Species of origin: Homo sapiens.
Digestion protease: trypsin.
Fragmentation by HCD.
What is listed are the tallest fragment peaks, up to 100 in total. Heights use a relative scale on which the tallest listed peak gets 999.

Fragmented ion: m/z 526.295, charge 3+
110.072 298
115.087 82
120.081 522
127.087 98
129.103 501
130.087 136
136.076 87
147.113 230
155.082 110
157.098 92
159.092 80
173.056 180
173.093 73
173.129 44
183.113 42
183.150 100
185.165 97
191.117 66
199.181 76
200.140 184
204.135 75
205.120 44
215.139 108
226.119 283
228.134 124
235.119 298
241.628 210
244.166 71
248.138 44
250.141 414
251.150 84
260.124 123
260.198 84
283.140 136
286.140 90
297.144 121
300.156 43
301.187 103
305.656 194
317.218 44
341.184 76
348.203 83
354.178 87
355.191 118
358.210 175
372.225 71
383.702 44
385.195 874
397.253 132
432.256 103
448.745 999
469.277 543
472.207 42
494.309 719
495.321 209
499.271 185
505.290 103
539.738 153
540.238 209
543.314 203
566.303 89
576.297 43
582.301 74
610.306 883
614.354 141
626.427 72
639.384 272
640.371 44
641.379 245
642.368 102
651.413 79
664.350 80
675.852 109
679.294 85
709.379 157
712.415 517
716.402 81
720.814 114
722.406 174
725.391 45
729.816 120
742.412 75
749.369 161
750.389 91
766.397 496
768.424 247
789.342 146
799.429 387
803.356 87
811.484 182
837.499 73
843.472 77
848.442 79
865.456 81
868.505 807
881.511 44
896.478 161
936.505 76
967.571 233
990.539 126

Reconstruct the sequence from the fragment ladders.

With a charge of 3+, the precursor at m/z 526.295 amounts to 1575.863 Da as a neutral molecule.

y ladder from the C-terminus, baseline water + proton = 19.018:
y1 147.113: +128.095 = K
y2 260.198: +113.085 = L/I
y3 397.253: +137.055 = H
y4 494.309: +97.056 = P
y5 641.379: +147.070 = F
y6 712.415: +71.036 = A
y7 811.484: +99.069 = V
y8 868.505: +57.021 = G
y9 967.571: +99.066 = V
The last y ion falls 609.30 short of MH+, which corresponds to a stretch of undetermined residues

Reading the b ions from the N-terminus, with a proton (1.007) as the start:
b(n) 385.195: +384.188 = a stretch of undetermined residues
b(n) 610.306: +225.111 = a gap that could be P + Q
b(n) 709.379: +99.073 = V
b(n) 766.397: +57.018 = G
b(n) 936.505: +170.108 = a gap that could be A + V, or G + L/I

Partial sequence: [384.188][225.111]VGVAFPHLK. L stands for leucine or isoleucine, which have the same mass.

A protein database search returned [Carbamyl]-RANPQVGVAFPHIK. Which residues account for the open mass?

384.188 Da is [Carbamyl]-RAN, whose residues add up to 384.187.
225.111 Da is PQ, whose residues add up to 225.111.
The whole peptide comes to 1575.863 Da, against 1575.863 measured.

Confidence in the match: very high, 99%
Peak identities: 110.072 imm H, 120.081 imm F, 129.103 y1-H2O, 130.087 y1-NH3, 147.113 y1, 157.098 int(VG), 200.140 int(QV-CO), 226.119 int(PQ), 228.134 int(QV), 235.119 int(PH), 241.628 b4 2+, 251.150 int(HI), 260.198 y2, 283.140 int(ANP), 297.144 b5-NH3 2+, 305.656 b5 2+, 348.203 int(PHI), 355.191 b6 2+, 383.702 b7 2+, 385.195 b3, 397.253 y3, 494.309 y4, 582.301 b11-NH3 2+, 610.306 b5, 641.379 y5, 709.379 b6, 712.415 y6, 749.369 b7-NH3, 766.397 b7, 811.484 y7, 848.442 b8-NH3, 868.505 y8, 936.505 b9, 967.571 y9